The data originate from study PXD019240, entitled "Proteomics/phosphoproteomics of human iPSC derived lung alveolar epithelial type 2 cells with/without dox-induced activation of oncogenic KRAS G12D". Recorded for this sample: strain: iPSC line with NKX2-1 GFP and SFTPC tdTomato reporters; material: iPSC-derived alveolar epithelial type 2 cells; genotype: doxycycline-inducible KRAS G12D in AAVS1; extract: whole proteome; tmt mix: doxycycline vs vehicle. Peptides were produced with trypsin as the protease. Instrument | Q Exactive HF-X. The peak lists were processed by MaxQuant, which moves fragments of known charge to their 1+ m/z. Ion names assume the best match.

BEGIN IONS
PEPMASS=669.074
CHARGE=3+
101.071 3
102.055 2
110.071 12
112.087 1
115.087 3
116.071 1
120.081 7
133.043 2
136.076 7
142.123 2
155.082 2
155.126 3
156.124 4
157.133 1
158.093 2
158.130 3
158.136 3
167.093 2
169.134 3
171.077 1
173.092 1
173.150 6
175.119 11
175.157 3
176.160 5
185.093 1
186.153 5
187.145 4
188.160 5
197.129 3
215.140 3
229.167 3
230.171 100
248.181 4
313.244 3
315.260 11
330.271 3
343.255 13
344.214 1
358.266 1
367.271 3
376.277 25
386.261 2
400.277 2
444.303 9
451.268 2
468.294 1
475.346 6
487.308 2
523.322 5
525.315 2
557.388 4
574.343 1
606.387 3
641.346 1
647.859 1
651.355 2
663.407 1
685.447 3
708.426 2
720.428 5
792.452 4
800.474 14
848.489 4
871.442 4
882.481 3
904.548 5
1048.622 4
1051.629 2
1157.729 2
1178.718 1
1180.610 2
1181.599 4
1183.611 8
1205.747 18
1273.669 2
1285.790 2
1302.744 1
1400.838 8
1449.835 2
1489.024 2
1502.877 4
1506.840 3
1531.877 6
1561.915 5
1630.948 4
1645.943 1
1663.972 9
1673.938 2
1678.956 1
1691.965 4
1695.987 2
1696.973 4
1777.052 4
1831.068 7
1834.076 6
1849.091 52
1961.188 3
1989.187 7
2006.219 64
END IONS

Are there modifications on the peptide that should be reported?
Yes. On the peptide: a TMT 6/10/11-plex tag on the N-terminus, a TMT 6/10/11-plex tag on K6 and a TMT 6/10/11-plex tag on K11.

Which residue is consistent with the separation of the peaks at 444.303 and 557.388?
The peaks are 113.085 apart, matching leucine or isoleucine (L/I) with residue mass 113.084.

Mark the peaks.
376.277 is y1, 475.346 is y2, 606.387 is y3, 720.428 is y4, 848.489 is y5, 1205.747 is y6, 1561.915 is y9, 343.255 is b1, 444.303 is b2, 557.388 is b3, 685.447 is b4, 800.474 is b5, 1157.729 is b6, 1285.790 is b7, 358.266 is y1-H2O, 1645.943 is y10-NH3, 315.260 is a1, 663.407 is prec-NH3(3+), 101.071 is imm(Q), 230.171 is whole tag

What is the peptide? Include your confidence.
[+229.1629]-ITLQDK[+229.1629]QNMVK[+229.1629] [confident, 99%]